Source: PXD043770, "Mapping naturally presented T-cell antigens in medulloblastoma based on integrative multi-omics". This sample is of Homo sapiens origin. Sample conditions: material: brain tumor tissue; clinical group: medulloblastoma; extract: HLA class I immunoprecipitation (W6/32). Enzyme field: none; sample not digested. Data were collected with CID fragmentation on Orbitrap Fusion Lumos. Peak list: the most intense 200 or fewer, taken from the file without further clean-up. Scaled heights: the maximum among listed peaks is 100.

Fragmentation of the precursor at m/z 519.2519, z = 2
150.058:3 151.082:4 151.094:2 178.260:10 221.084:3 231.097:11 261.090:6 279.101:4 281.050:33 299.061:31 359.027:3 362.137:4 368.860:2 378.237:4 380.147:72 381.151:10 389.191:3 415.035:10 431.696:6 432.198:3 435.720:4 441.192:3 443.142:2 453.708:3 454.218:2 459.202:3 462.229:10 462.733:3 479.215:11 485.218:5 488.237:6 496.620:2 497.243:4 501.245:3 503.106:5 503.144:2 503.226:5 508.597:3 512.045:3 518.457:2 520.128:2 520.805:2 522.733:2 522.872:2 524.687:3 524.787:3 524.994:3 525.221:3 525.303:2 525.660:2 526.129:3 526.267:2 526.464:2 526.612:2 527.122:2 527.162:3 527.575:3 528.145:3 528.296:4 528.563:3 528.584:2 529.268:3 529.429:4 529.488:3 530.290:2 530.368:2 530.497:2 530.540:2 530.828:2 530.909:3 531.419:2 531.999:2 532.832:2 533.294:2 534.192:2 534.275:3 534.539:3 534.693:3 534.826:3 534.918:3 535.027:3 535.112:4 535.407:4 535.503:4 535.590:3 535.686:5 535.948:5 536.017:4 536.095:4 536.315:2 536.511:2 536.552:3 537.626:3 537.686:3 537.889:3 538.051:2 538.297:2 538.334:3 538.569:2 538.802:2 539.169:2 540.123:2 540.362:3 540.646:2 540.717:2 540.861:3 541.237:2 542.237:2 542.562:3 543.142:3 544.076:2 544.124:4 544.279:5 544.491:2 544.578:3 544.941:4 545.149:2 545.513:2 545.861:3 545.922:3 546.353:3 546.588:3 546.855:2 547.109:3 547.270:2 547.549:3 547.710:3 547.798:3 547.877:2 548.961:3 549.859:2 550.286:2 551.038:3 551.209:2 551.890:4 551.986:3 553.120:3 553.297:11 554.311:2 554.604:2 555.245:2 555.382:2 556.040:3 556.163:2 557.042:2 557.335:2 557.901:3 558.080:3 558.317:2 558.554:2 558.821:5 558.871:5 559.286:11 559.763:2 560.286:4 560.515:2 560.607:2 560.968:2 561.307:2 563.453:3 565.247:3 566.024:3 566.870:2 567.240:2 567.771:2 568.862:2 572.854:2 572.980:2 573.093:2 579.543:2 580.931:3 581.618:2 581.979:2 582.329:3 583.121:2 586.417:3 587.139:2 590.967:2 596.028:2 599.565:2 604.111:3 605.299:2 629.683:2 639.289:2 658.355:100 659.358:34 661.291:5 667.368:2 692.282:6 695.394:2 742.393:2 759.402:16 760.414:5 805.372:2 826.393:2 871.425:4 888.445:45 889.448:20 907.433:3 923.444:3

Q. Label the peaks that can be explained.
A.
y1	150.058
TE internal	231.097
y2-H2O	261.090
y2	279.101
y3-H2O	362.137
y3	380.147
y3 M+1	381.151
y4	479.215
b5	559.286
b5 M+1	560.286
b6	658.355
b6 M+1	659.358
b7	759.402
b8-NH3	871.425
b8	888.445
b8 M+1	889.448

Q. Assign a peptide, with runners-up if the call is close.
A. FPSNLVTEM
Posterior probability: 95%
Alternative assignments: n/a